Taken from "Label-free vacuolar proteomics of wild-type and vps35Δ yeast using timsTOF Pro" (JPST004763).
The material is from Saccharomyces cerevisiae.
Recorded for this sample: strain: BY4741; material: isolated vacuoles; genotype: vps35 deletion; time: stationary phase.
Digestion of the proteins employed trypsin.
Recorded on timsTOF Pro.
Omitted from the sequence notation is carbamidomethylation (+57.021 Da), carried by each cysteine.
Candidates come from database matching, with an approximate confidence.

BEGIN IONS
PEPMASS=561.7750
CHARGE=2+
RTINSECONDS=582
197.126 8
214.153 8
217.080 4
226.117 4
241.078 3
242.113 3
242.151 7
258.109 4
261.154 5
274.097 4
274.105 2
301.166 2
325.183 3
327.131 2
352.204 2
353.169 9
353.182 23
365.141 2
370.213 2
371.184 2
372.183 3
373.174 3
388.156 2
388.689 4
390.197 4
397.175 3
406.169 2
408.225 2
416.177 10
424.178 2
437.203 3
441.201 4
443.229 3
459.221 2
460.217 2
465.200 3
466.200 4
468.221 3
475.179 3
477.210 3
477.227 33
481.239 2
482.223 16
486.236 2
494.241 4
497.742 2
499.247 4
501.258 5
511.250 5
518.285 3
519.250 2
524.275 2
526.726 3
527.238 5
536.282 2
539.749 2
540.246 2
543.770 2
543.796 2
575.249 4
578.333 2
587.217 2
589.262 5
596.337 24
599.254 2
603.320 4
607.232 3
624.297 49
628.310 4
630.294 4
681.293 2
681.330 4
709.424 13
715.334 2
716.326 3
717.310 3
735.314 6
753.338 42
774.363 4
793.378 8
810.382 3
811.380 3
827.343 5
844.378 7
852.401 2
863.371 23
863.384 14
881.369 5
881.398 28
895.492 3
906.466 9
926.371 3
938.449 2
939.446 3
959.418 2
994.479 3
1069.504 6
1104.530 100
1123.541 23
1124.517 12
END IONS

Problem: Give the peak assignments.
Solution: y2 261.154; y3 390.197; y4 477.227; y5 624.297; y6 753.338; y7 881.398; y7(2+) 441.201; y8 994.479; y8(2+) 497.742; b2 242.151; b3 370.213; b4 499.247; y3-H2O 372.183; y3-NH3 373.174; y4-H2O 459.221; y7-H2O 863.384; b3-NH3 353.182; b4-H2O 481.239; b4-NH3 482.223; b5-H2O 628.310; b6-H2O 715.334; b6-NH3 716.326; b7-H2O 844.378; b8-NH3 959.418; a2 214.153

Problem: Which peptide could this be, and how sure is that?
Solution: QLQEFSENK
Match probability: 99%
Runners-up: none in contention

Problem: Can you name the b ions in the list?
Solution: b2, b3 and b4.